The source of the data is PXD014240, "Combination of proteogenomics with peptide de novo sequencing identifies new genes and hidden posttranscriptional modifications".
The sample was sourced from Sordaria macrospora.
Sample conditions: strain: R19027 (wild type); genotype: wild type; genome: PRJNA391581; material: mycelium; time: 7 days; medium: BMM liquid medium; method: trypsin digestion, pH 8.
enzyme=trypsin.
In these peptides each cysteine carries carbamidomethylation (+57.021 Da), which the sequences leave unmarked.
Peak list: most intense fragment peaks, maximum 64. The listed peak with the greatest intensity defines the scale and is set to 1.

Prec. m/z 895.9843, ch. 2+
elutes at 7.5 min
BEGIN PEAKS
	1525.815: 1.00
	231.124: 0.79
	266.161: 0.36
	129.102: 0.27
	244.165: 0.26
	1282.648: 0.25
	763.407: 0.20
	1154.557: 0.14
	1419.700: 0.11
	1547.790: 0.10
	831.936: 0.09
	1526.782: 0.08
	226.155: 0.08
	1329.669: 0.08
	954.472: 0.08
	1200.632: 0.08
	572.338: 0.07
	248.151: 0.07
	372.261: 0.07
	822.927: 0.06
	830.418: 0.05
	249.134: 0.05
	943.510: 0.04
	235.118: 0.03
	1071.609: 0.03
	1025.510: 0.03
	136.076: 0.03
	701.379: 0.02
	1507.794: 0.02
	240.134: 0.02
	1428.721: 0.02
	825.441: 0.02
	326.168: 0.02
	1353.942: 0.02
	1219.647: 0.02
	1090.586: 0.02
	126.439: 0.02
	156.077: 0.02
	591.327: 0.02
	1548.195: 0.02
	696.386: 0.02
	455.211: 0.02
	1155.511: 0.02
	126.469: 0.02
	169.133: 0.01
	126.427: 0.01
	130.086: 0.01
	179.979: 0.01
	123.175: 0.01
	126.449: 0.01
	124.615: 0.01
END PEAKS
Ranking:
1. KHPVEEKLEEAEKPK (confidence 99%)
Calculated mass: 1789.9574 Da
Share of listed intensity explained: 66%
Bonds covered: 12 of 14
Protein: Calcium-binding protein cnx1 (SMACR_04852, A0A8S8ZU24)
Protein positions: 446-460
Protein's organism: Sordaria macrospora
Order taken from the database: P3-V4, A11-E12
Peak labels: y1-H2O (129.102) | y1-NH3 (130.086) | y2-H2O (226.155) | int(HP) (235.118) | y2 (244.165) | b2-H2O (248.151) | b2-NH3 (249.134) | b2 (266.161) | int(PVE) (326.168) | y3 (372.261) | int(PVEE) (455.211) | y5 (572.338) | b5 (591.327) | int(PVEEKL) (696.386) | y6 (701.379) | y13++ (763.407) | b14++ (822.927) | y7 (830.418) | y14++ (831.936) | y8 (943.510) | y9 (1071.609) | b9 (1090.586) | y10 (1200.632) | b10 (1219.647) | y11 (1329.669) | b12 (1419.700) | y13-H2O (1507.794) | y13 (1525.815) | b13 (1547.790)